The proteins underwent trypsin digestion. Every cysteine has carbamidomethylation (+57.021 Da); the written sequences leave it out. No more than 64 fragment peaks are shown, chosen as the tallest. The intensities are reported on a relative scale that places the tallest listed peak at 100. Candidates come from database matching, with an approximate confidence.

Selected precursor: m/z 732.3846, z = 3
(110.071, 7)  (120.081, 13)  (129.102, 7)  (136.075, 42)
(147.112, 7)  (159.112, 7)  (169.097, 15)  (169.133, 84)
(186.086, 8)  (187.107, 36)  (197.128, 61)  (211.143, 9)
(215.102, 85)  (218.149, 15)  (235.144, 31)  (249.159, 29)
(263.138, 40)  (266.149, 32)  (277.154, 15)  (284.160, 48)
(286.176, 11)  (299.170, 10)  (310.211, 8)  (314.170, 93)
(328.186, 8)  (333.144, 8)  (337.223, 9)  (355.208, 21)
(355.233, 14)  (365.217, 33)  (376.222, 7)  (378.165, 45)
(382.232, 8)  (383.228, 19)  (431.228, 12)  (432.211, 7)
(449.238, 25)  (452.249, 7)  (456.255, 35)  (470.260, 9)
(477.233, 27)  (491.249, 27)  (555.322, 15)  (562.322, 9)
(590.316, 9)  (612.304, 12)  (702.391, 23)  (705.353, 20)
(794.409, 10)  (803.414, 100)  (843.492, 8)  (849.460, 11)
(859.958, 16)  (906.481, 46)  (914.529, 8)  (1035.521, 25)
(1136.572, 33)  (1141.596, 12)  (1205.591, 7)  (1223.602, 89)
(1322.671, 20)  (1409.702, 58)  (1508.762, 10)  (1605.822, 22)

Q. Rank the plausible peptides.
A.
#1 VDVYIPVSVSTEGFFVTHAK (almost certain)

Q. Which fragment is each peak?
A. immonium H 110.071, immonium F 120.081, y1-H2O 129.102, immonium Y 136.075, y1 147.112, internal PV-CO 169.133, a2 187.107, internal PV 197.128, internal IP 211.143, b2 215.102, y2 218.149, internal VY-CO 235.144, internal YI-CO 249.159, internal VY 263.138, internal PVS-H2O 266.149, internal YI 277.154, internal PVS 284.160, a3 286.176, internal IPV 310.211, b3 314.170, y3 355.208, internal VYI 376.222, internal DVY 378.165, internal PVSV 383.228, a4 449.238, y4 456.255, internal PVSVS 470.260, b4 477.233, internal DVYI 491.249, y5 555.322, a5 562.322, b5 590.316, y11 2+ 612.304, y6 702.391, y13 2+ 705.353, y15-H2O 2+ 794.409, y15 2+ 803.414, y7 849.460, y16 2+ 859.958, y8 906.481, y9 1035.521, y10 1136.572, y11-H2O 1205.591, y11 1223.602, y12 1322.671, y13 1409.702, y14 1508.762, y15 1605.822

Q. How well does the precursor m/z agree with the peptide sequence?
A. Theory gives m/z 732.3843; the error is then +0.4 ppm.

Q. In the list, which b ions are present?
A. b2, b3, b4 and b5.

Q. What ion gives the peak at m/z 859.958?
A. Peak m/z 859.958 -> y16 2+: the last 16 residues (IPVSVSTEGFFVTHAK), charge 2+.